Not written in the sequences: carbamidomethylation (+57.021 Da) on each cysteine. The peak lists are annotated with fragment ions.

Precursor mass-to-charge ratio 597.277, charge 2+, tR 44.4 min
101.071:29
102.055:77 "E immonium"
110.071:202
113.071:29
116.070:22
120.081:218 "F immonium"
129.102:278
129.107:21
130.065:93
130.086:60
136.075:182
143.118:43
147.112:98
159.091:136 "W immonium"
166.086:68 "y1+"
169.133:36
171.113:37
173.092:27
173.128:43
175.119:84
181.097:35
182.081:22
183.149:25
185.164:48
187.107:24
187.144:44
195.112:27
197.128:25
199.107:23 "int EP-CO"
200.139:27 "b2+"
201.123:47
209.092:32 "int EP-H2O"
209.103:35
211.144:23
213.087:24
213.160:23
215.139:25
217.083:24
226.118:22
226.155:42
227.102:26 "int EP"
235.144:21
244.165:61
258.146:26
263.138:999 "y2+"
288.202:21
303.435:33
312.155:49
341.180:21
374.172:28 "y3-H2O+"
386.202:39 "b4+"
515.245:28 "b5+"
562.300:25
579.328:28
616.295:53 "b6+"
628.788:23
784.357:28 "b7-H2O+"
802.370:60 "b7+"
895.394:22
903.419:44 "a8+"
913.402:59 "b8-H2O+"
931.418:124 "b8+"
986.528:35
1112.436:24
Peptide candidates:
1) KAADETWEPF, 99%
Modified residues: none
Elemental formula: C55H76N12O18
Monoisotopic mass: 1192.5401 Da
Source protein: Transthyretin (TTR, O46375)
Observed mass: 1192.539 Da
Specificity: one end was not made by the enzyme
Residues the ladder does not order: K1-A2, A3-D4

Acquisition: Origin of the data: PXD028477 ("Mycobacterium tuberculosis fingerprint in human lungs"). The study's record names Homo sapiens and Mycobacterium tuberculosis H37Rv. The proteins underwent trypsin digestion. The measurements were made on Q Exactive HF-X.